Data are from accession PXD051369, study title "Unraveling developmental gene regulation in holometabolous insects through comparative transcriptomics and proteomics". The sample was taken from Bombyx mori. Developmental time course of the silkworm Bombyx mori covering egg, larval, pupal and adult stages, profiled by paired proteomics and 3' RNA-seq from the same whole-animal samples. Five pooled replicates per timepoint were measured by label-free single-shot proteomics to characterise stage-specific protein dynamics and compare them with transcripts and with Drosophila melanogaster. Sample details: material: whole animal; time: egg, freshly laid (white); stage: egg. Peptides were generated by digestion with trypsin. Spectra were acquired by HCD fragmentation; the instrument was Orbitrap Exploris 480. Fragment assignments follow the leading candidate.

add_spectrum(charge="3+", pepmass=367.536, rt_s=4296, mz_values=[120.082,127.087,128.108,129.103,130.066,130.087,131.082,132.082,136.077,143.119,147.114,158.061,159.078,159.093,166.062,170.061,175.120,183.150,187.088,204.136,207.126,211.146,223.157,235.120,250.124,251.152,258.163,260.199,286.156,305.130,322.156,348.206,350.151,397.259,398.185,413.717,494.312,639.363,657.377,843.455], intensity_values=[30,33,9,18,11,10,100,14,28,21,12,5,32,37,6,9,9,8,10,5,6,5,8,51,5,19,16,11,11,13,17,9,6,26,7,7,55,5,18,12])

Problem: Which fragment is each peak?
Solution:
147.11,y1
260.20,y2
397.26,y3
494.31,y4
657.38,y5
843.46,y6
159.08,b2
129.10,y1-H2O
130.09,y1-NH3
413.72,y6-NH3++
131.08,a2
207.13,internal PH-CO
223.16,internal HL-CO
235.12,internal PH
251.15,internal HL
258.16,internal VW-CO
286.16,internal VW
322.16,internal WY-CO
348.21,internal PHL
350.15,internal WY
398.19,internal YPH
136.08,imm Y
159.09,imm W

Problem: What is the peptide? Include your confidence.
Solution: SAVWYPHLK (secure)

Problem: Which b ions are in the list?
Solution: b2.

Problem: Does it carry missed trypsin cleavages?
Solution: There are none.